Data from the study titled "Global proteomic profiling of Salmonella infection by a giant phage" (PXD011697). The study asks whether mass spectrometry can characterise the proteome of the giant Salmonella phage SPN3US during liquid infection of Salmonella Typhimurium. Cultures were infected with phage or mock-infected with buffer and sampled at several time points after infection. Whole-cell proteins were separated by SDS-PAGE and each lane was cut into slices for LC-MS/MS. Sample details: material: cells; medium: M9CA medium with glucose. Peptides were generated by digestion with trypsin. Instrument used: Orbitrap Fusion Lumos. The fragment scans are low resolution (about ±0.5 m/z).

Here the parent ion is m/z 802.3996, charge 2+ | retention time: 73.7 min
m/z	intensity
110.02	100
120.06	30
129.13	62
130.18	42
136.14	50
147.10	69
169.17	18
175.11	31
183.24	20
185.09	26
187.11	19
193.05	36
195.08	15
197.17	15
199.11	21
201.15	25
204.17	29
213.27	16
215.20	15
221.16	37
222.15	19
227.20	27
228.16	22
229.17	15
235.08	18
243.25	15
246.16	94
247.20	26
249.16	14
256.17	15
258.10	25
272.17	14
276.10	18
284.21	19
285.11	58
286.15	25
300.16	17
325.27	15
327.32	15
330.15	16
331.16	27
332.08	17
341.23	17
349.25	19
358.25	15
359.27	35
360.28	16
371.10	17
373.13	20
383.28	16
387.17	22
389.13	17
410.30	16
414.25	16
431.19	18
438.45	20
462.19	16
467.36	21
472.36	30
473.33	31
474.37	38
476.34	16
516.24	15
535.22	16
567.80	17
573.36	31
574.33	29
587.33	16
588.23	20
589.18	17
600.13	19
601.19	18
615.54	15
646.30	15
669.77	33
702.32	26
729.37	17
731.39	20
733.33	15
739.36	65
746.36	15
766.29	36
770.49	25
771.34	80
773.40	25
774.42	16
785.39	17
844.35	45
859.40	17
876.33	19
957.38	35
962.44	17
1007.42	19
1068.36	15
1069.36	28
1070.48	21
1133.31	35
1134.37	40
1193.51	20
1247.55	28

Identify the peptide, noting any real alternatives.
HM[+15.9949]QWFEAADLIVK
Match probability: 99%

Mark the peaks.
| m/z | ion |
|---|---|
| 147.10 | y1 |
| 246.16 | y2 |
| 359.27 | y3 |
| 472.36 | y4 |
| 587.33 | y5 |
| 285.11 | b2 |
| 746.36 | b5 |
| 129.13 | y1-H2O |
| 341.23 | y3-H2O |
| 729.37 | y7 or b5-NH3 |
| 120.06 | imm. F |